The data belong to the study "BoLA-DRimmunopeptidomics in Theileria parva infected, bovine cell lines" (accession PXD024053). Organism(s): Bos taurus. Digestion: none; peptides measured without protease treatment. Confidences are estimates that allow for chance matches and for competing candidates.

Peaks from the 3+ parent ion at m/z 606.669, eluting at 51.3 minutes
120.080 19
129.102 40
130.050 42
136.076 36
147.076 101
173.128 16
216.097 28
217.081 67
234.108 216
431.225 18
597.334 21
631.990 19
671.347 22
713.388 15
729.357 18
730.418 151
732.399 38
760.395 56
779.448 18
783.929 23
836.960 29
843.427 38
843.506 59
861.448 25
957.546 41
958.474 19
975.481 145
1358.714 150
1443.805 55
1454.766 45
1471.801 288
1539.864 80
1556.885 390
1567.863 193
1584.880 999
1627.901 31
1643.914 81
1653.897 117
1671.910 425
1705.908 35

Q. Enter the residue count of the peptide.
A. The peptide has 15 residues.

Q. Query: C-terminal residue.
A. It is glutamine (Q).

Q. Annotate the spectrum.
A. 147.08 = y1+ +Q; 234.11 = y2+ +S; 730.42 = y6+; 843.51 = y7+ +L; 957.55 = y8+ +N; 597.33 = b5+; 760.40 = b6+ +Y; 861.45 = b7+ +T; 431.23 = b7++; 975.48 = b8+ +N; 1358.71 = b11+ +LNR; 1471.80 = b12+ +L; 1584.88 = b13+ +I; 1671.91 = b14+ +S; 130.05 = y1-NH3+; 216.10 = y2-H2O+; 217.08 = y2-NH3+; 713.39 = y6-NH3+; 843.43 = b7-H2O+; 671.35 = b11-NH3++; 1454.77 = b12-NH3+; 1567.86 = b13-NH3+; 1653.90 = b14-H2O+; 732.40 = a6+; 1443.81 = a12+; 1556.89 = a13+; 1643.91 = a14+; 136.08 = imm. Y

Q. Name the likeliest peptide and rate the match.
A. IERPTYTNLNRLISQ
How sure: confident, 99%